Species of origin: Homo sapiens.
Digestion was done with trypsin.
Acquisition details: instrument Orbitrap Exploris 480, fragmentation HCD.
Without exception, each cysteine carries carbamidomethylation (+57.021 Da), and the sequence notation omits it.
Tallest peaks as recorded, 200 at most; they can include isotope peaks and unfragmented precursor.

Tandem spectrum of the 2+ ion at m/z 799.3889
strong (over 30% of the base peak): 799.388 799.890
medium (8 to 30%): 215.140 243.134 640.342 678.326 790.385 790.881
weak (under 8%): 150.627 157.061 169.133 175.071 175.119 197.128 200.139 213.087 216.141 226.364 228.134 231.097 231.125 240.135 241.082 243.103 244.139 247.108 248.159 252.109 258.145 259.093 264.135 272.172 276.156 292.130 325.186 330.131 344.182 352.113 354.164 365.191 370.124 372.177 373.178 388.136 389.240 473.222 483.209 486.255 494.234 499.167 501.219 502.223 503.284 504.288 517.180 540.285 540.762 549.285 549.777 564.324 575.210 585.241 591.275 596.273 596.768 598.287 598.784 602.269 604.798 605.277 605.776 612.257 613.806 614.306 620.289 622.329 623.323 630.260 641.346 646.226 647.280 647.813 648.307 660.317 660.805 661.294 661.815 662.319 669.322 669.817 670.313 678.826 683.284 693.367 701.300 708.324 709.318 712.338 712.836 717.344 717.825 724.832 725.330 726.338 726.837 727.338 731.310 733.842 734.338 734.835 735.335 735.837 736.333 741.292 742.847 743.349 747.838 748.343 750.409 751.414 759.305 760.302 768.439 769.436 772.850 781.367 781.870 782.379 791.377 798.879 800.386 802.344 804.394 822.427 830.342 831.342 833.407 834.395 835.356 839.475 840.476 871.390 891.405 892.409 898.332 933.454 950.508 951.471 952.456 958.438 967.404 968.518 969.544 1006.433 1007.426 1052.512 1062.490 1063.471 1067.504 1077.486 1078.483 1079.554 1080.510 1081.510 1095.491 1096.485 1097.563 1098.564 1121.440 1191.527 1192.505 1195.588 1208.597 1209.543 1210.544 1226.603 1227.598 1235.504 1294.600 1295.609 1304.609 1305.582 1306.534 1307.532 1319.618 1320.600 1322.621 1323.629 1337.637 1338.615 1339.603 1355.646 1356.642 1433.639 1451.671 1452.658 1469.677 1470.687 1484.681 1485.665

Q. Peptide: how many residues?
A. Residue count: 13.

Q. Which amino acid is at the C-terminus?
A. Lysine (K).

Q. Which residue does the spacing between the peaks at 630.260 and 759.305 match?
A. The spacing of 129.045 matches glutamate (E), whose residue mass is 129.043.

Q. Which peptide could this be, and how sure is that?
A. LEEEEEAKHNLEK
ID confidence: 99%

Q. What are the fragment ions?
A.
m/z 276.156: y2
m/z 389.240: y3
m/z 503.284: y4
m/z 640.342: y5
m/z 768.439: y6
m/z 839.475: y7
m/z 968.518: y8
m/z 1097.563: y9
m/z 549.285: y9^2+
m/z 1226.603: y10
m/z 613.806: y10^2+
m/z 1355.646: y11
m/z 678.326: y11^2+
m/z 1484.681: y12
m/z 742.847: y12^2+
m/z 243.134: b2
m/z 372.177: b3
m/z 501.219: b4
m/z 630.260: b5
m/z 759.305: b6
m/z 830.342: b7
m/z 958.438: b8
m/z 1095.491: b9
m/z 1209.543: b10
m/z 605.277: b10^2+
m/z 1322.621: b11
m/z 661.815: b11^2+
m/z 1451.671: b12
m/z 726.338: b12^2+
m/z 258.145: y2-18
m/z 486.255: y4-17
m/z 622.329: y5-18
m/z 950.508: y8-18
m/z 1079.554: y9-18
m/z 1208.597: y10-18
m/z 604.798: y10-18^2+
m/z 1337.637: y11-18
m/z 1338.615: y11-17
m/z 669.322: y11-18^2+
m/z 733.842: y12-18^2+
m/z 734.338: y12-17^2+
m/z 354.164: b3-18
m/z 483.209: b4-18
m/z 612.257: b5-18
m/z 741.292: b6-18
m/z 1077.486: b9-18
m/z 1191.527: b10-18
m/z 1192.505: b10-17
m/z 596.273: b10-18^2+
m/z 1304.609: b11-18
m/z 717.825: b12-17^2+
m/z 215.140: a2
m/z 344.182: a3
m/z 473.222: a4
m/z 602.269: a5
m/z 731.310: a6
m/z 802.344: a7
m/z 1067.504: a9
m/z 790.385: precursor-18^2+
m/z 799.388: precursor^2+
m/z 200.139: int AK
m/z 228.134: int NL
m/z 231.097: int EE-28
m/z 241.082: int EE-18
m/z 252.109: int HN
m/z 259.093: int EE
m/z 330.131: int EEA
m/z 365.191: int HNL
m/z 370.124: int EEE-18
m/z 388.136: int EEE
m/z 494.234: int HNLE
m/z 517.180: int EEEE
m/z 216.141: a2 isotope
m/z 244.139: b2 isotope
m/z 373.178: b3 isotope
m/z 502.223: b4 isotope
m/z 504.288: y4 isotope
m/z 605.776: b10^2+ isotope
m/z 614.306: y10^2+ isotope
m/z 641.346: y5 isotope
m/z 662.319: b11^2+ isotope
m/z 669.817: y11-18^2+ isotope
m/z 670.313: y11-18^2+ 2nd isotope
m/z 678.826: y11^2+ isotope
m/z 726.837: b12^2+ isotope
m/z 727.338: b12^2+ 2nd isotope
m/z 734.835: y12-17^2+ isotope
m/z 743.349: y12^2+ isotope
m/z 760.302: b6 isotope
m/z 769.436: y6 isotope
m/z 790.881: precursor-18^2+ isotope
m/z 791.377: precursor-18^2+ 2nd isotope
m/z 799.890: precursor^2+ isotope
m/z 800.386: precursor^2+ 2nd isotope
m/z 831.342: b7 isotope
m/z 840.476: y7 isotope
m/z 1078.483: b9-18 isotope
m/z 1096.485: b9 isotope
m/z 1098.564: y9 isotope
m/z 1210.544: b10 isotope
m/z 1227.598: y10 isotope
m/z 1323.629: b11 isotope
m/z 1356.642: y11 isotope

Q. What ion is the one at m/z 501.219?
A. At m/z 501.219 the ion is b4, which denotes the first 4 residues (LEEE), charge 1+.